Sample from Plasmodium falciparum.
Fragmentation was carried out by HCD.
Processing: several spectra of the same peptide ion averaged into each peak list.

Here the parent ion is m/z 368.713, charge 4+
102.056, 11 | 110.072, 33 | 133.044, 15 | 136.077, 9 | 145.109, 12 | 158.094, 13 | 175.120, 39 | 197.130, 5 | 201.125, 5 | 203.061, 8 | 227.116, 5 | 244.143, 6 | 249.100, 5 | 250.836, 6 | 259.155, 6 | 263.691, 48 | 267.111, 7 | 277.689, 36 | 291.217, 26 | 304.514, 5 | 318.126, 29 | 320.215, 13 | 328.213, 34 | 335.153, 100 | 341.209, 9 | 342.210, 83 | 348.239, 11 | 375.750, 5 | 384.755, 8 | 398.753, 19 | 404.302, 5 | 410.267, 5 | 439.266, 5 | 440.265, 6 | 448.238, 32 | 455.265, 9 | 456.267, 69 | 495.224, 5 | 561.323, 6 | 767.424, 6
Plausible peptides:
  (itraq4)-K(itraq4)HELDLIC(cam)R (near certain, 99%)
Mods: an iTRAQ 4-plex tag on the N-terminus, an iTRAQ 4-plex tag on K1 and carbamidomethylation on C8
Formula: C58[13C]6H110N18[15N]2O17S
Matched intensity: 68%
Assigned peaks:
m/z 175.120: y_1
m/z 335.153: y_2
m/z 448.238: y_3
m/z 561.323: y_4
m/z 277.689: b_2^2+
m/z 342.210: b_3^2+
m/z 398.753: b_4^2+
m/z 456.267: b_5^2+
m/z 304.514: b_5^3+
m/z 158.094: y_1-17
m/z 318.126: y_2-17
m/z 249.100: int HE-18
m/z 267.111: int HE
m/z 495.224: int HELD
m/z 102.056: immonium E
m/z 110.072: immonium H
m/z 133.044: immonium C(cam)
m/z 145.109: whole tag